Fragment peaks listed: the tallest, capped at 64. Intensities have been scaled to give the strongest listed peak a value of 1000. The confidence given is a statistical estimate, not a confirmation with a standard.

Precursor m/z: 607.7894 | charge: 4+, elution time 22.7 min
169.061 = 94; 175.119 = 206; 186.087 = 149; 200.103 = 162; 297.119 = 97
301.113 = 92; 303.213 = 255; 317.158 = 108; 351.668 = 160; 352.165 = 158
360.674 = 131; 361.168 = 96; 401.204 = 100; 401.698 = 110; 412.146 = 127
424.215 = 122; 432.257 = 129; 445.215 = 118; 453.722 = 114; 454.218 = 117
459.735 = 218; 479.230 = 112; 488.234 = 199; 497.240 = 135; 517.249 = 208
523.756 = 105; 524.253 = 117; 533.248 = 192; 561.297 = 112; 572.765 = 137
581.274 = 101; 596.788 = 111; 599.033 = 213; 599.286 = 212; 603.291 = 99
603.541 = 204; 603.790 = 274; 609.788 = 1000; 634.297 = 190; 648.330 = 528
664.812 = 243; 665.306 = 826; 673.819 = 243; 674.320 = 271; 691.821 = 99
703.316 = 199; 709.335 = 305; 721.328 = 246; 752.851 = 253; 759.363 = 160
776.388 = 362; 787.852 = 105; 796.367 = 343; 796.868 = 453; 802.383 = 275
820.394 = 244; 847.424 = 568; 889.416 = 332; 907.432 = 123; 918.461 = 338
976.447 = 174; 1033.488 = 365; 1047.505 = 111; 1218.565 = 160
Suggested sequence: QGNLHTSVSSAQGQDAAQSEEKR
How sure: 99%
PTMs: none; Calculated mass: 2427.1375 Da; Matched intensity: 81%
Explained peaks:
169.061 = 94 (b2-NH3); 175.119 = 206 (y1); 186.087 = 149 (b2); 200.103 = 162 (int(AQ)); 297.119 = 97 (unassigned)
301.113 = 92 (int(GQD)); 303.213 = 255 (y2); 317.158 = 108 (b6-H2O++); 351.668 = 160 (unassigned); 352.165 = 158 (unassigned)
360.674 = 131 (b7-H2O++); 361.168 = 96 (b7-NH3++); 401.204 = 100 (unassigned); 401.698 = 110 (unassigned); 412.146 = 127 (unassigned)
424.215 = 122 (y7++); 432.257 = 129 (y3); 445.215 = 118 (unassigned); 453.722 = 114 (b9-H2O++); 454.218 = 117 (b9-NH3++)
459.735 = 218 (y8++); 479.230 = 112 (unassigned); 488.234 = 199 (unassigned); 497.240 = 135 (b10-H2O++); 517.249 = 208 (y9++)
523.756 = 105 (unassigned); 524.253 = 117 (unassigned); 533.248 = 192 (b5-NH3); 561.297 = 112 (y4); 572.765 = 137 (y10-NH3++)
581.274 = 101 (y10++); 596.788 = 111 (b12-H2O++); 599.033 = 213 (unassigned); 599.286 = 212 (unassigned); 603.291 = 99 (prec-H2O++++)
603.541 = 204 (prec-H2O++++ 13C); 603.790 = 274 (prec-H2O++++ 13C2); 609.788 = 1000 (y11++); 634.297 = 190 (b13++); 648.330 = 528 (y5)
664.812 = 243 (y12-H2O++); 665.306 = 826 (y12-NH3++); 673.819 = 243 (y12++); 674.320 = 271 (y12++ 13C); 691.821 = 99 (unassigned)
703.316 = 199 (unassigned); 709.335 = 305 (y13++); 721.328 = 246 (b7-NH3); 752.851 = 253 (y14++); 759.363 = 160 (y6-NH3)
776.388 = 362 (y6); 787.852 = 105 (y15-NH3++); 796.367 = 343 (y15++); 796.868 = 453 (y15++ 13C); 802.383 = 275 (unassigned)
820.394 = 244 (b8-NH3); 847.424 = 568 (y7); 889.416 = 332 (y17++); 907.432 = 123 (b9-NH3); 918.461 = 338 (y8)
976.447 = 174 (unassigned); 1033.488 = 365 (y9); 1047.505 = 111 (unassigned); 1218.565 = 160 (y11)

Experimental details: Organism(s): Homo sapiens. Acquired with HCD fragmentation.